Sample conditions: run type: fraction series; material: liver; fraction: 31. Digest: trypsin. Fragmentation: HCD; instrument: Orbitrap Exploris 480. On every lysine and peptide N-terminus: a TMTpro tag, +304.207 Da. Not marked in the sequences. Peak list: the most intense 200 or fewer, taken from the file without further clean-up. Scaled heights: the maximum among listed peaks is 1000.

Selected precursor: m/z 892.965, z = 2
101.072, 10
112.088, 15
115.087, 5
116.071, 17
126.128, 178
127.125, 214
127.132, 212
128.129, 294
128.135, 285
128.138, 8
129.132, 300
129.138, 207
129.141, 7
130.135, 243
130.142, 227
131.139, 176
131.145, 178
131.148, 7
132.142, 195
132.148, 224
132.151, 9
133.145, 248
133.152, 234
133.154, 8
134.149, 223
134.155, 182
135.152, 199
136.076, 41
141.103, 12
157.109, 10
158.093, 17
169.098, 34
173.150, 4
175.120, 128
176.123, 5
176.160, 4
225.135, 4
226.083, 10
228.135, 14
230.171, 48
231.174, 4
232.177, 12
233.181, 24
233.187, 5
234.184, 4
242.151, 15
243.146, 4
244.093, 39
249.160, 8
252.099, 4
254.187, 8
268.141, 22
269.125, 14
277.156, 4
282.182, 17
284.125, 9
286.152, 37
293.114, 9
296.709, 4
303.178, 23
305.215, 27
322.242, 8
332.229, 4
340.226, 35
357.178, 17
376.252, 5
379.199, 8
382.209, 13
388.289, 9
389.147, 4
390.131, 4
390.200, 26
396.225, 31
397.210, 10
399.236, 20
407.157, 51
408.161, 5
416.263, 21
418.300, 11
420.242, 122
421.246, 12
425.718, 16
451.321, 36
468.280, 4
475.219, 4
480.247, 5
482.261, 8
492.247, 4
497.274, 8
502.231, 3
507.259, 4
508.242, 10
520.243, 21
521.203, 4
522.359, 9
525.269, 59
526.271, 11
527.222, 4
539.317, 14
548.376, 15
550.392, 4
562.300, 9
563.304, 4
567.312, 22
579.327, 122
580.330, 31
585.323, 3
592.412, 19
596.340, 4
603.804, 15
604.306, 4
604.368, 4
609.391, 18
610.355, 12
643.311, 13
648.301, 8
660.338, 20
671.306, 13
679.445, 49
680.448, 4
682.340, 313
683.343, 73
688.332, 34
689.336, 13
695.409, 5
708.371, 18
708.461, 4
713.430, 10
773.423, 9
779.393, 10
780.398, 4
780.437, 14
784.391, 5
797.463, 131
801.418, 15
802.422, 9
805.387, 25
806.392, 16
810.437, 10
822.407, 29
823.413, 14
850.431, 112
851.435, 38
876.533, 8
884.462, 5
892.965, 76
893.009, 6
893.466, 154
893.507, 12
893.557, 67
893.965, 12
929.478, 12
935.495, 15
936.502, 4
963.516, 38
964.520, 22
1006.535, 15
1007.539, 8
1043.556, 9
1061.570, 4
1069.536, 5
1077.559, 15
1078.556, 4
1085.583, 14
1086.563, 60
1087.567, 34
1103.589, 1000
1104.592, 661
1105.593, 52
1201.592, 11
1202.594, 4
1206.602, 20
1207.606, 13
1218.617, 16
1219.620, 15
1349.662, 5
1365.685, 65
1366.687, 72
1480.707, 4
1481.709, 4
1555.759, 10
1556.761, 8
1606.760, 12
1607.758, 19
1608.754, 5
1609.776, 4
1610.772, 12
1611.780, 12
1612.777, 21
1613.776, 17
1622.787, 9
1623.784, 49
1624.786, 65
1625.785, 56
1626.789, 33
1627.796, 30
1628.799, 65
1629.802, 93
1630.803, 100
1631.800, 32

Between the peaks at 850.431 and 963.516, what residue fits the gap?
A gap of 113.085 fits leucine or isoleucine (L/I), residue mass 113.084.

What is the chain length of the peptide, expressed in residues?
It has 12 residues.

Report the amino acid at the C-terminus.
R (arginine).

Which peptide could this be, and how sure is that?
1. DFDPAINEYLQR [99%]

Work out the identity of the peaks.
mz,ion
101.072,Imm-Q
112.088,Imm-R-NH3
126.128,reporter ion
127.125,reporter ion
127.132,reporter ion
128.129,reporter ion
128.135,reporter ion
128.138,reporter ion
129.132,reporter ion
129.138,reporter ion
129.141,reporter ion
130.135,reporter ion
130.142,reporter ion
131.139,reporter ion
131.145,reporter ion
131.148,reporter ion
132.142,reporter ion
132.148,reporter ion
132.151,reporter ion
133.145,reporter ion
133.152,reporter ion
133.154,reporter ion
134.149,reporter ion
134.155,reporter ion
135.152,reporter ion
136.076,Imm-Y
141.103,internal-PA-CO
157.109,y1-H2O
158.093,y1-NH3
169.098,internal-PA
175.120,y1
176.123,y1 iso1
226.083,internal-NE-H2O
228.135,internal-IN
242.151,internal-LQ
244.093,internal-NE
249.160,internal-YL-CO
277.156,internal-YL
282.182,internal-PAI
284.125,internal-DPA
286.152,y2-NH3
293.114,internal-EY
303.178,y2
305.215,cleaved tag
357.178,internal-INE
389.147,internal-NEY-H2O
396.225,internal-PAIN
397.210,internal-DPAI
399.236,y3-NH3
407.157,internal-NEY
408.161,internal-NEY iso1
416.263,y3
420.242,b1
421.246,b1 iso1
520.243,internal-INEY
525.269,internal-PAINE
526.271,internal-PAINE iso1
539.317,a2
562.300,y4-NH3
563.304,y4-NH3 iso1
567.312,b2
579.327,y4
580.330,y4 iso1
682.340,b3
683.343,b3 iso1
688.332,internal-PAINEY
689.336,internal-PAINEY iso1
708.371,y5
779.393,b4
780.398,b4 iso1
805.387,y6-NH3
806.392,y6-NH3 iso1
822.407,y6
823.413,y6 iso1
850.431,b5
851.435,b5 iso1
892.965,precursor++
893.466,precursor++ iso1
893.965,precursor++ iso2
935.495,y7
936.502,y7 iso1
963.516,b6
964.520,b6 iso1
1006.535,y8
1007.539,y8 iso1
1077.559,b7
1078.556,b7 iso1
1085.583,y9-H2O
1086.563,y9-NH3
1087.567,y9-NH3 iso1
1103.589,y9
1104.592,y9 iso1
1105.593,y9 iso2
1201.592,y10-NH3
1202.594,y10-NH3 iso1
1206.602,b8
1207.606,b8 iso1
1218.617,y10
1219.620,y10 iso1
1365.685,y11
1366.687,y11 iso1

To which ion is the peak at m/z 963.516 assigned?
m/z 963.516 is labelled b6, which refers to the first 6 residues (DFDPAI), charge 1+.

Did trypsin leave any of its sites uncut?
Count: 0.